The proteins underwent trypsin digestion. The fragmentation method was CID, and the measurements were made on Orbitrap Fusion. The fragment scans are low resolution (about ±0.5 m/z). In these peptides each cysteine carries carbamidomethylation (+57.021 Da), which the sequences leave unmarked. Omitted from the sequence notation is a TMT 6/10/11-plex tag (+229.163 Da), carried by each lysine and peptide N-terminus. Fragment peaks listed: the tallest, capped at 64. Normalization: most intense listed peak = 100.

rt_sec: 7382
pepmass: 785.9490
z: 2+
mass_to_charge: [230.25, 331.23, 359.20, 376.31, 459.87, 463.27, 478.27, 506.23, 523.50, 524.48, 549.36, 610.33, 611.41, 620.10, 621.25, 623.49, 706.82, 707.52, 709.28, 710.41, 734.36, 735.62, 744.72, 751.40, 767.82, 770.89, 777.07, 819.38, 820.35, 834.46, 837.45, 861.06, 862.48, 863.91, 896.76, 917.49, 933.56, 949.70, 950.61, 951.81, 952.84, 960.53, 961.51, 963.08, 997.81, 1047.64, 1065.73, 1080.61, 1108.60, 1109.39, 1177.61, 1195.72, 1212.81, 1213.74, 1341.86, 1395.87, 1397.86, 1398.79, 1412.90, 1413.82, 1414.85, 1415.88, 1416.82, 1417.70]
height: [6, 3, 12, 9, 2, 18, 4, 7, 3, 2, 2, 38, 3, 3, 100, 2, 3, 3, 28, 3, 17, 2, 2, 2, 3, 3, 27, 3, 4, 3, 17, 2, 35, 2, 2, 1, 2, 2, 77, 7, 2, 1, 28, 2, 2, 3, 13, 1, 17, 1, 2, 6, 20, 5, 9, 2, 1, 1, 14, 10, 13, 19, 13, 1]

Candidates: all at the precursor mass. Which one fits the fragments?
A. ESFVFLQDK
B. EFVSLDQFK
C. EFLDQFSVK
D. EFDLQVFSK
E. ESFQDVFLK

D; EFDLQVFSK. Ion types: b and y; matched: 6 for A, 7 for B, 11 for C, 16 for D and 5 for E.

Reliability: 99%
What each peak is: 376.31 [y1], 463.27 [y2], 610.33 [y3], 709.28 [y4], 837.45 [y5], 950.61 [y6], 1065.73 [y7], 1212.81 [y8], 359.20 [b1], 506.23 [b2], 621.25 [b3], 734.36 [b4], 862.48 [b5], 961.51 [b6], 1108.60 [b7], 1047.64 [y7-H2O], 1177.61 [b8-H2O], 331.23 [a1], 478.27 [a2], 834.46 [a5], 777.07 [precursor-H2O++], 611.41 [y3 M+1], 710.41 [y4 M+1], 1213.74 [y8 M+1]